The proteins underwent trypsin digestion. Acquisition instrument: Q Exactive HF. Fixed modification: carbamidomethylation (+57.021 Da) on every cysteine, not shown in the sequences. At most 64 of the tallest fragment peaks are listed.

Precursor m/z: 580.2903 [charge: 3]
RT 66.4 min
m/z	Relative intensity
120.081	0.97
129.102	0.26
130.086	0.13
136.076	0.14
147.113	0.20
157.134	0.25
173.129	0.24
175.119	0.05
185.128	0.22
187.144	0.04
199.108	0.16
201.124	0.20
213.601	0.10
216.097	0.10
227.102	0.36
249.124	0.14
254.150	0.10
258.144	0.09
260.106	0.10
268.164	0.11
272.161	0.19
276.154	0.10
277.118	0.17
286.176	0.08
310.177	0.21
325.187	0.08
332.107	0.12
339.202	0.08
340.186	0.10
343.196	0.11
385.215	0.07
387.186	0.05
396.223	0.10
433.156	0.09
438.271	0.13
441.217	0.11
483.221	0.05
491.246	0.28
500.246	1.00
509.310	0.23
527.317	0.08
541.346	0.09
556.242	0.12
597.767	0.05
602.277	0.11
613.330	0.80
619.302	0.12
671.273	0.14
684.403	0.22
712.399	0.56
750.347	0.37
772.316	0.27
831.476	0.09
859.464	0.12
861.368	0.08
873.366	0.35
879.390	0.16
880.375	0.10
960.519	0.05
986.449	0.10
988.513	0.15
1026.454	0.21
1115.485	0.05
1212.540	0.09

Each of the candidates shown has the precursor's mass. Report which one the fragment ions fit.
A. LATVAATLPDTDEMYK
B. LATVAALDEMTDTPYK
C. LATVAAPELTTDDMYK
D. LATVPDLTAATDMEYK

LATVAAPELTTDDMYK, option C.

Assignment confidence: very strong, 99%
Annotated peaks: 873.366 -> y7, 772.316 -> y6, 129.102 -> y1-H2O, 157.134 -> a2, 509.310 -> b6-H2O, 185.128 -> b2, 310.177 -> y2, 147.113 -> y1, 272.161 -> ATV internal, 136.076 -> Imm-Y, 671.273 -> y5, 438.271 -> b5-H2O, 130.086 -> y1-NH3, 556.242 -> y4, 332.107 -> TDD internal, 441.217 -> y3, 343.196 -> ATVA internal, 268.164 -> b3-H2O, 986.449 -> y8, 340.186 -> PEL internal, 254.150 -> ATV-H2O internal, 1212.540 -> y10, 433.156 -> TTDD internal, 286.176 -> b3, 339.202 -> VAAP internal, 527.317 -> b6, 1115.485 -> y9, 597.767 -> y10-H2O²⁺